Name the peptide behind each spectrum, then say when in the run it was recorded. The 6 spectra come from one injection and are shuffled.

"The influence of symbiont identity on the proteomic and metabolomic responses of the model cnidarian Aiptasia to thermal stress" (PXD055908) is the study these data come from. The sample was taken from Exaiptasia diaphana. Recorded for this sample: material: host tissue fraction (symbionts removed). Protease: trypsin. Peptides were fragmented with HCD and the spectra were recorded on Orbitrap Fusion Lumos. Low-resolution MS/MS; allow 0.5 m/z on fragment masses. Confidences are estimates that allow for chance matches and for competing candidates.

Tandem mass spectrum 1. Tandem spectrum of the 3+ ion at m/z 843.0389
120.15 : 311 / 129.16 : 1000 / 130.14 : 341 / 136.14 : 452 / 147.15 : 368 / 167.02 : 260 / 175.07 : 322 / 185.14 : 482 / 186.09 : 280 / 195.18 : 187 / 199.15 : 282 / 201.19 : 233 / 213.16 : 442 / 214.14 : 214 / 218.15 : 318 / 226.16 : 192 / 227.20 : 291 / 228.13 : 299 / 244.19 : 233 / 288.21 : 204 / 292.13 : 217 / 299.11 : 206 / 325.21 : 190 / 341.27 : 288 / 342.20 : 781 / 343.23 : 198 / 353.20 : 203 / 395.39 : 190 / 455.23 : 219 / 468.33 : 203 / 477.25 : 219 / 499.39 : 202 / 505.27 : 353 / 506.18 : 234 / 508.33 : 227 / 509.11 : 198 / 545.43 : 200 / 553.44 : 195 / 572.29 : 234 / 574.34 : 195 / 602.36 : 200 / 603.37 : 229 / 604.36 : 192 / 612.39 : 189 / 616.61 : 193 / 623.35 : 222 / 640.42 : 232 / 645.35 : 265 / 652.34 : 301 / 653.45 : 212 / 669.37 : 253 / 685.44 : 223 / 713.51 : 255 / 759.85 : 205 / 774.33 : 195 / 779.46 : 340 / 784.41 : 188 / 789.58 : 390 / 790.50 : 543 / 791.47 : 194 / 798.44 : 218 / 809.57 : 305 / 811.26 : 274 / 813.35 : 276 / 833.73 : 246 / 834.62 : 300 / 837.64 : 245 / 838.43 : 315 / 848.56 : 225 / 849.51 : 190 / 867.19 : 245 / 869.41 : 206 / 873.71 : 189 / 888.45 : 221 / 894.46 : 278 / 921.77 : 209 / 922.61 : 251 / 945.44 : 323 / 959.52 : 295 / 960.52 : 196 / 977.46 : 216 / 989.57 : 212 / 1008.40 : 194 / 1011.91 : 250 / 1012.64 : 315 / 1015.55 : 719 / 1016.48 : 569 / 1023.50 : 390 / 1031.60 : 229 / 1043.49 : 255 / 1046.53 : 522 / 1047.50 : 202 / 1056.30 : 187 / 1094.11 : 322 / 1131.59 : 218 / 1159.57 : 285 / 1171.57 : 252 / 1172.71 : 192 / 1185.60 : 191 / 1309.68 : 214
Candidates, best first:
* DPEYYQNPDKFDPEHFSAEAK: confident
Assigned peaks:
| m/z | ion |
|---|---|
| 120.15 | F immonium |
| 129.16 | y1-H2O |
| 136.14 | Y immonium |
| 147.15 | y1 |
| 185.14 | a2 |
| 195.18 | b2-H2O |
| 201.19 | y2-NH3 |
| 213.16 | b2 |
| 218.15 | y2 |
| 342.20 | b3 |
| 395.39 | y7++ |
| 477.25 | a4 |
| 505.27 | b4 or y5 |
| 652.34 | y6 |
| 789.58 | y7 |
| 809.57 | y14++ |
| 1011.91 | b16++ or y17++ |
| 1015.55 | y9 |
| 1016.48 | y9 iso1 |
| 1046.53 | b17-H2O++ |
RT: 46.1 min

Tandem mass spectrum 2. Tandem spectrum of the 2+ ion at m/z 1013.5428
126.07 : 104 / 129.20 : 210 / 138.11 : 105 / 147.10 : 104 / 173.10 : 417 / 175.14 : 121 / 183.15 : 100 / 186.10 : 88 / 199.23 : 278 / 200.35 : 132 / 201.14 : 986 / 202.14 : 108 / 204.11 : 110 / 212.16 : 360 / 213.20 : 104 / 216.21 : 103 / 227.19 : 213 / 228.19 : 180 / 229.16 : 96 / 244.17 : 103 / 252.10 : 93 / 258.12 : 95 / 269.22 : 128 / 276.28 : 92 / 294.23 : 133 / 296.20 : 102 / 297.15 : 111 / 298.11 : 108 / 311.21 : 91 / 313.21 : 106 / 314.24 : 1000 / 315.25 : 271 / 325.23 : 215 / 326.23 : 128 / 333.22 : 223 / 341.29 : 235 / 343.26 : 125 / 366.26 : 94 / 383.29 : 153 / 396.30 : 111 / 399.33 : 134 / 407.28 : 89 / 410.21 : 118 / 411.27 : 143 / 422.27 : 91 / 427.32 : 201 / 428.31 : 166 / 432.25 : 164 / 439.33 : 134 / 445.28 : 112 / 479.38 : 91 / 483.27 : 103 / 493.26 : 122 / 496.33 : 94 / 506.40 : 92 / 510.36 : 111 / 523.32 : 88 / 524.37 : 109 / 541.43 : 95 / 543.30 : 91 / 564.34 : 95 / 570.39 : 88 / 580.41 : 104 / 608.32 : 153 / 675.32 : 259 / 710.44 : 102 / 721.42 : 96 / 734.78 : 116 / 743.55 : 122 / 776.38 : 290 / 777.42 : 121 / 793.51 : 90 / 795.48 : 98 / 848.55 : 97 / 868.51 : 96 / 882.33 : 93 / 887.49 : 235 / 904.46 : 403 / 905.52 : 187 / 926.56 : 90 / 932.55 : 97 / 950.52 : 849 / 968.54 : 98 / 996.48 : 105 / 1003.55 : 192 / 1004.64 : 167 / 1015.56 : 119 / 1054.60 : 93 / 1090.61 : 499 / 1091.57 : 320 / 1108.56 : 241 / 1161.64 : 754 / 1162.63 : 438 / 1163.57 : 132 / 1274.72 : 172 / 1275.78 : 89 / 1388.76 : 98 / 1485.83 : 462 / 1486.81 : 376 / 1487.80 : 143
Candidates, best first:
* TVLINPNIASVQTNEVGEK: confident
Assigned peaks:
| m/z | ion |
|---|---|
| 147.10 | y1 |
| 173.10 | a2 |
| 183.15 | b2-H2O |
| 201.14 | b2 |
| 276.28 | y2 |
| 296.20 | b3-H2O |
| 314.24 | b3 |
| 333.22 | y3 |
| 399.33 | a4 |
| 427.32 | b4 |
| 432.25 | y4 |
| 523.32 | b5-H2O |
| 524.37 | b5-NH3 |
| 541.43 | b5 |
| 543.30 | y5-H2O |
| 675.32 | y6 |
| 743.55 | y14++ |
| 776.38 | y7 |
| 777.42 | y7 iso1 |
| 848.55 | b8-NH3 |
| 904.46 | y8 |
| 905.52 | y8 iso1 |
| 1003.55 | y9 |
| 1090.61 | y10 |
| 1091.57 | y10 iso1 |
| 1161.64 | y11 |
| 1162.63 | y11 iso1 |
| 1274.72 | y12 |
| 1275.78 | y12 iso1 |
| 1388.76 | y13 |
| 1485.83 | y14 |
| 1486.81 | y14 iso1 |
RT: 50.6 min

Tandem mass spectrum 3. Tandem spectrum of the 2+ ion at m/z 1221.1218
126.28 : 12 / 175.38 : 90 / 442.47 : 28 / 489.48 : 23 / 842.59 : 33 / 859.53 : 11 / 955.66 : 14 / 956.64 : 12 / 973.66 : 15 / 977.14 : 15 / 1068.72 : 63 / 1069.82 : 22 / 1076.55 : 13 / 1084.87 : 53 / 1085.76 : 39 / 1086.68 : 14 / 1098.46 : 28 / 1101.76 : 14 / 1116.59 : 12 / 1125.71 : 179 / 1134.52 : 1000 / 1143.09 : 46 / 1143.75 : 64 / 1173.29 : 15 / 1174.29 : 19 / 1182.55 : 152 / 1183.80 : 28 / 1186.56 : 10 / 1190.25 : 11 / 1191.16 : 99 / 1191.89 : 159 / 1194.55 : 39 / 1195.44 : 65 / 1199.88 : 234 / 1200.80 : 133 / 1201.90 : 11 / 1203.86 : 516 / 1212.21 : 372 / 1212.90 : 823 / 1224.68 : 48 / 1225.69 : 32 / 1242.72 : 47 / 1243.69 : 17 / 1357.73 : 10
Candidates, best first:
* RVGELSAELEDLRNQLEQADR: confident
Assigned peaks:
| m/z | ion |
|---|---|
| 175.38 | y1 |
| 442.47 | b4 |
| 489.48 | y4 |
| 973.66 | y8 |
| 1084.87 | b10 |
| 1085.76 | b10 iso1 |
| 1134.52 | b20++ or y20-H2O++ |
| 1143.09 | y20++ |
| 1182.55 | b11-NH3 |
| 1199.88 | b11 |
| 1200.80 | b11 iso1 |
| 1212.21 | precursor-H2O++ |
| 1224.68 | y10-H2O |
| 1225.69 | y10-H2O iso1 |
| 1242.72 | y10 |
| 1243.69 | y10 iso1 |
RT: 62.3 min

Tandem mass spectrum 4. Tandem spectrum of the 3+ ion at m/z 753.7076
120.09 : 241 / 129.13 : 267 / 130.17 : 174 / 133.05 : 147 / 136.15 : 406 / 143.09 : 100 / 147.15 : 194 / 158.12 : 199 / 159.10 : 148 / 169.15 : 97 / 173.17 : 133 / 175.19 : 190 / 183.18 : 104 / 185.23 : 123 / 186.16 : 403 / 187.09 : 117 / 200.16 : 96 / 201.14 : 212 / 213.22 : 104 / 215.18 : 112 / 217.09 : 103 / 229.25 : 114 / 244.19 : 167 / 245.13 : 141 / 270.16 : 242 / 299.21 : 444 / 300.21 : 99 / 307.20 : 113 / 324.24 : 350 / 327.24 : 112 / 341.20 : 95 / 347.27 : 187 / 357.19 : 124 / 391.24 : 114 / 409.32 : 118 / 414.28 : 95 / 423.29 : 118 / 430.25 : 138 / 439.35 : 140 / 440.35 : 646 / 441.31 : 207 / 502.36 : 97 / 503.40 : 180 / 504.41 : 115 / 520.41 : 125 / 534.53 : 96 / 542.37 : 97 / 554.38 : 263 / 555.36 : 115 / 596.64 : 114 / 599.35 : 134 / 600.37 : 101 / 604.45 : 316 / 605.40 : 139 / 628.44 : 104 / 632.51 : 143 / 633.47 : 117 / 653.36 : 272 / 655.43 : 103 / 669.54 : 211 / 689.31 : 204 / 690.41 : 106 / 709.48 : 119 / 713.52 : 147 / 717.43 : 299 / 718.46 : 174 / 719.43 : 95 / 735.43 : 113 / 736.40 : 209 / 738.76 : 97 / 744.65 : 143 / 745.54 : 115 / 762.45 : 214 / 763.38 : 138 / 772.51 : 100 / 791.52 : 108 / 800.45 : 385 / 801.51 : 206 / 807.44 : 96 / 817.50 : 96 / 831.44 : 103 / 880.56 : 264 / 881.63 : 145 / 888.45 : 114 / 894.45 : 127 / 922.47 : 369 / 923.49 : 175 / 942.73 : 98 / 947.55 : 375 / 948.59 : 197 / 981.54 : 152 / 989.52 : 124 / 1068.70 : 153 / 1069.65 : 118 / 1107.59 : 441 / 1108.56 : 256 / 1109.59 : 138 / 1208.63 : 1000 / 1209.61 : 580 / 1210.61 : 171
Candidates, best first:
* WHPVLEC[+57.0215]PGDSTYLTGVSIK: confident
Assigned peaks:
| m/z | ion |
|---|---|
| 129.13 | y1-H2O |
| 136.15 | Y immonium |
| 147.15 | y1 |
| 324.24 | b2 |
| 347.27 | y3 |
| 503.40 | y5 |
| 520.41 | b4 |
| 604.45 | y6 |
| 605.40 | y6 iso1 |
| 669.54 | y13++ |
| 717.43 | y7 |
| 718.46 | y7 iso1 |
| 762.45 | b6 |
| 763.38 | b6 iso1 |
| 880.56 | y8 |
| 881.63 | y8 iso1 |
| 894.45 | a7 |
| 922.47 | b7 |
| 923.49 | b7 iso1 |
| 981.54 | y9 |
| 1068.70 | y10 |
| 1069.65 | y10 iso1 |
RT: 57.7 min

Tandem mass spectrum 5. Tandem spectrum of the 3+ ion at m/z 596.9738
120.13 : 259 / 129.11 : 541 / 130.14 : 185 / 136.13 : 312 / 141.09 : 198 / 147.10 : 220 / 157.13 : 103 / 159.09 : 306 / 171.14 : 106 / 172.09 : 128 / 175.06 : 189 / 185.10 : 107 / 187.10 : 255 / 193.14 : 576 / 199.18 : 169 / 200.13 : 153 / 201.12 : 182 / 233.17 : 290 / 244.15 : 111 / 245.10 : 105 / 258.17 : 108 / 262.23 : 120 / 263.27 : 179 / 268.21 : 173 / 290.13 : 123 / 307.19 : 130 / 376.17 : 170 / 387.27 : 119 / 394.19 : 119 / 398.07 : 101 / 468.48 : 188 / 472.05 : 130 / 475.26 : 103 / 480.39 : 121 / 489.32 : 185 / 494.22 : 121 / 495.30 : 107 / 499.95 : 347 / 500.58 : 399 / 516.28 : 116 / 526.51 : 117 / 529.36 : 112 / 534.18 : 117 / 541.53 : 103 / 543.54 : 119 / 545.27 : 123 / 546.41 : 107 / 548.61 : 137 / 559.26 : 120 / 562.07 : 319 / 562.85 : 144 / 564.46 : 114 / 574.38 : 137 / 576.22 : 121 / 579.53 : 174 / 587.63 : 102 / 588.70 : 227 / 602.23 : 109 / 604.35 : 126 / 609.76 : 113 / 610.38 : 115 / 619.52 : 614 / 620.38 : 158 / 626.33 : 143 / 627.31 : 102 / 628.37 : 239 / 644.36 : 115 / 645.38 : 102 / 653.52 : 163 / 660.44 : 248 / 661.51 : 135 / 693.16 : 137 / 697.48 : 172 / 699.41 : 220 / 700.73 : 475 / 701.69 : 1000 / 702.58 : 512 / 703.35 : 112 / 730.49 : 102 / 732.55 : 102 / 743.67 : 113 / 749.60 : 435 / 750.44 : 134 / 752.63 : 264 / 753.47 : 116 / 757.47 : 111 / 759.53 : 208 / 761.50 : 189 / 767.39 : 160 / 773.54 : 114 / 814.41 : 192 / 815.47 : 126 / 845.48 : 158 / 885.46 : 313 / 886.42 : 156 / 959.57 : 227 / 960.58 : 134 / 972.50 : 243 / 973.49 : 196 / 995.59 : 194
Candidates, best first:
* VSVTPSSGDAEVSVNGKR: confident
Assigned peaks:
| m/z | ion |
|---|---|
| 159.09 | a2 |
| 175.06 | y1 |
| 187.10 | b2 |
| 258.17 | a3 |
| 268.21 | b3-H2O |
| 387.27 | b4 |
| 480.39 | y9++ |
| 609.76 | y12++ |
| 653.52 | y13++ |
| 660.44 | y6 |
| 661.51 | y6 iso1 |
| 701.69 | y14++ |
| 752.63 | y15++ |
| 759.53 | y7 |
| 845.48 | y17++ |
| 959.57 | y9 |
| 960.58 | y9 iso1 |
RT: 23.5 min

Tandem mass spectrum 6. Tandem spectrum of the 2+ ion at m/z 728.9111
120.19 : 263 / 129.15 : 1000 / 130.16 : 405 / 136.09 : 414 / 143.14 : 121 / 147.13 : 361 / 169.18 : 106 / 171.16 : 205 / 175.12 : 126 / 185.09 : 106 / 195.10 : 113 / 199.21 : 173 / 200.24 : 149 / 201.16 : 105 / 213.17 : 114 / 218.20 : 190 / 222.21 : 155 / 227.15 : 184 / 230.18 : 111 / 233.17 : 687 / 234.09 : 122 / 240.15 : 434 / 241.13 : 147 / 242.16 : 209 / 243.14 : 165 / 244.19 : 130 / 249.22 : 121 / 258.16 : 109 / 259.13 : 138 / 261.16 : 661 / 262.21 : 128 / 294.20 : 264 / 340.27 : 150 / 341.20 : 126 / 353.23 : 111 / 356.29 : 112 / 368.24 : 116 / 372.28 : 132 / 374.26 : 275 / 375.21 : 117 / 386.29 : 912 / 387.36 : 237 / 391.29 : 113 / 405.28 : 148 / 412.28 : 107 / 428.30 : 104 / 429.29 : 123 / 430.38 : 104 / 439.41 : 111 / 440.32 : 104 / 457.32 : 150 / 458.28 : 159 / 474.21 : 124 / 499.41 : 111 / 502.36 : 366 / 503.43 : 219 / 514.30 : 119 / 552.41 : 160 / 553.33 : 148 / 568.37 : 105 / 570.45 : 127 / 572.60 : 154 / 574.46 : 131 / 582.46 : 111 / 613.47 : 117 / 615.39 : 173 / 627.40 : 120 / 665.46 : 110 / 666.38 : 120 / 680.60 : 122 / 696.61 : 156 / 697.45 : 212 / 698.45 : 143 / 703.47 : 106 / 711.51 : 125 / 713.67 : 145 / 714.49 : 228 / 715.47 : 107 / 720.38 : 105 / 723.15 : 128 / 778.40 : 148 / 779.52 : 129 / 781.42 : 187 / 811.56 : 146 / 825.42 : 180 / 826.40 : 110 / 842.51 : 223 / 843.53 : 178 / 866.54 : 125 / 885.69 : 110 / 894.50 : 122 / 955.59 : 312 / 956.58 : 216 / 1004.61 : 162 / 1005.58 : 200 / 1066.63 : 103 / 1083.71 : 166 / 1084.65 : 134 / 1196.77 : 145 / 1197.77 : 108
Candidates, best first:
* PYLQIQTNIPAAK: confident
Assigned peaks:
| m/z | ion |
|---|---|
| 129.15 | y1-H2O |
| 136.09 | Y immonium |
| 147.13 | y1 |
| 218.20 | y2 |
| 233.17 | a2 |
| 261.16 | b2 |
| 356.29 | b3-H2O |
| 368.24 | y4-H2O |
| 374.26 | b3 |
| 386.29 | y4 |
| 387.36 | y4 iso1 |
| 499.41 | y5 |
| 502.36 | b4 |
| 613.47 | y6 |
| 615.39 | b5 |
| 680.60 | y12++ |
| 697.45 | y7-NH3 |
| 714.49 | y7 |
| 715.47 | y7 iso1 |
| 842.51 | y8 |
| 955.59 | y9 |
| 956.58 | y9 iso1 |
| 1066.63 | y10-NH3 |
| 1083.71 | y10 |
| 1084.65 | y10 iso1 |
| 1196.77 | y11 |
| 1197.77 | y11 iso1 |
RT: 46.0 min